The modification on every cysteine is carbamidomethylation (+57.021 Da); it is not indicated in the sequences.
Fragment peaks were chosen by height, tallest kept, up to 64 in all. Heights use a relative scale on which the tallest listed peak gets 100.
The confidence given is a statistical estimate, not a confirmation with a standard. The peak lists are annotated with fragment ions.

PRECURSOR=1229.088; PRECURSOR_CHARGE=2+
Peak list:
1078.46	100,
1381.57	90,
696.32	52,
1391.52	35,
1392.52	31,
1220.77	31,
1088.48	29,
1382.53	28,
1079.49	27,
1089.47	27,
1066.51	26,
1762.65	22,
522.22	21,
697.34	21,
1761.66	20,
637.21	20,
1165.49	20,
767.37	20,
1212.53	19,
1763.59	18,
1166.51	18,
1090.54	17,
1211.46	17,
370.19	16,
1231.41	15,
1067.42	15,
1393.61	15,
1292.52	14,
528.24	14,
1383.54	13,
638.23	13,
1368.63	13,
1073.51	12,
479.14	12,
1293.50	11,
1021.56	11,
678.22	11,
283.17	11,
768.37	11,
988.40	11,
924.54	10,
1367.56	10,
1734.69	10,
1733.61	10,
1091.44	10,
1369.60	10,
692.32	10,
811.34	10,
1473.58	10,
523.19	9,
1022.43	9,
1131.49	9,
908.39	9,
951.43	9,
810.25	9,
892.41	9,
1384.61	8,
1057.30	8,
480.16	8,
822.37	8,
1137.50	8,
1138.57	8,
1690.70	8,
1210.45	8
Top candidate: unidentified
Measured neutral mass: 2456.161 Da

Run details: Sample from Homo sapiens. Instrument | Orbitrap Fusion. The fragment scans are low resolution (about ±0.5 m/z).